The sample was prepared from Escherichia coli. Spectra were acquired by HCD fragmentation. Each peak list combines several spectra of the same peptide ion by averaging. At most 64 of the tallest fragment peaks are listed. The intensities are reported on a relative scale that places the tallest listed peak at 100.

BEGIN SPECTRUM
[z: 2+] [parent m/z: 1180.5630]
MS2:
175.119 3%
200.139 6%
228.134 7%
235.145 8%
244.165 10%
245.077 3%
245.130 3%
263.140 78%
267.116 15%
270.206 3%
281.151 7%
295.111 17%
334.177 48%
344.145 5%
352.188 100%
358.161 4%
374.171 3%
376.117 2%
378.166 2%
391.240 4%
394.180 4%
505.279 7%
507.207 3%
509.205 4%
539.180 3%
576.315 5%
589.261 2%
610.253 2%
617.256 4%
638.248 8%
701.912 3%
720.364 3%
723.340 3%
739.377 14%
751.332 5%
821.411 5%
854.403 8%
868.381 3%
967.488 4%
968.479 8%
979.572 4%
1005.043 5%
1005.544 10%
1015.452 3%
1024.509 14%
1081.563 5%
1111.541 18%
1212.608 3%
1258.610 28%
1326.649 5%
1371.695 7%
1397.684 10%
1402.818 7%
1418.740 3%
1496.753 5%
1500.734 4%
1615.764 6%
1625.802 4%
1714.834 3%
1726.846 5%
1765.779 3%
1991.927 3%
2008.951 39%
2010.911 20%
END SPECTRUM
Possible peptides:
* QDYNLTEVANMLFTSQSGVSR: 0.90
Modified residues: none
Elemental formula: C100H158N28O36S
Calculated mass: 2359.1114 Da
Share of listed intensity explained: 10%
Bond coverage: 12 of 20
Peak annotations:
175.119  y1
505.279  y5
617.256  b5-NH3
720.364  y7
821.411  y8
968.479  y9
1081.563  y10
1212.608  y11
1326.649  y12
1397.684  y13
1496.753  y14
1625.802  y15
1726.846  y16